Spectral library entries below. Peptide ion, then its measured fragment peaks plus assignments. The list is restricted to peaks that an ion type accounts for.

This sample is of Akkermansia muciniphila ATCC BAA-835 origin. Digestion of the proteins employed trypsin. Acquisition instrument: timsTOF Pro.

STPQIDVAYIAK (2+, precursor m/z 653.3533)
<pre>
1. 226.117 / 2 [int(PQ)]
2. 331.237 / 4 [y3]
3. 339.202 / 1 [int(PQI)]
4. 449.203 / 2 [int(DVAY)]
5. 454.227 / 3 [int(PQID)]
6. 527.283 / 3 [b5]
7. 550.801 / 2 [y10-NH3(2+)]
8. 565.327 / 3 [y5]
9. 644.340 / 3 [precursor-H2O(2+)]
10. 644.847 / 3 [precursor-NH3(2+)]
11. 664.404 / 2 [y6]
12. 779.420 / 9 [y7]
13. 874.492 / 2 [y8-H2O]
14. 892.511 / 17 [y8]
15. 1020.587 / 4 [y9]
16. 1117.624 / 100 [y10]
</pre>
How sure: 99%

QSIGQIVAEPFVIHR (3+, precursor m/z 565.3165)
<pre>
1. 201.087 / 3 [int(AE)]
2. 311.172 / 13 [b3-H2O]
3. 312.154 / 5 [b3-NH3]
4. 329.179 / 3 [b3]
5. 368.194 / 6 [b4-H2O]
6. 369.176 / 4 [b4-NH3]
7. 384.730 / 49 [y6(2+)]
8. 386.202 / 22 [b4]
9. 425.260 / 37 [y3]
10. 449.249 / 3 [y7(2+)]
11. 457.276 / 6 [int(PFVI)]
12. 473.234 / 3 [int(EPFV)]
13. 484.770 / 3 [y8(2+)]
14. 496.248 / 23 [b5-H2O]
15. 497.232 / 12 [b5-NH3]
16. 514.257 / 21 [b5]
17. 524.328 / 48 [y4]
18. 534.302 / 28 [y9(2+)]
19. 559.310 / 3 [precursor-H2O(3+)]
20. 590.841 / 4 [y10(2+)]
21. 591.339 / 4 [y10(2+)+i]
22. 599.345 / 18 [a6]
23. 609.330 / 40 [b6-H2O]
24. 610.318 / 21 [b6-NH3]
25. 627.344 / 40 [b6]
26. 646.357 / 4 [y11-NH3(2+)]
27. 671.397 / 39 [y5]
28. 683.385 / 7 [y12(2+)]
29. 683.885 / 8 [y12(2+)+i]
30. 698.422 / 5 [a7]
31. 708.400 / 23 [b7-H2O]
32. 726.405 / 16 [b7]
33. 751.430 / 8 [y6-NH3]
34. 768.453 / 100 [y6]
35. 779.440 / 10 [b8-H2O]
36. 797.443 / 15 [b8]
37. 879.482 / 39 [y7-H2O]
38. 897.489 / 30 [y7]
39. 908.481 / 26 [b9-H2O]
40. 926.487 / 6 [b9]
41. 968.526 / 63 [y8]
42. 1067.613 / 9 [y9]
</pre>
How sure: 99%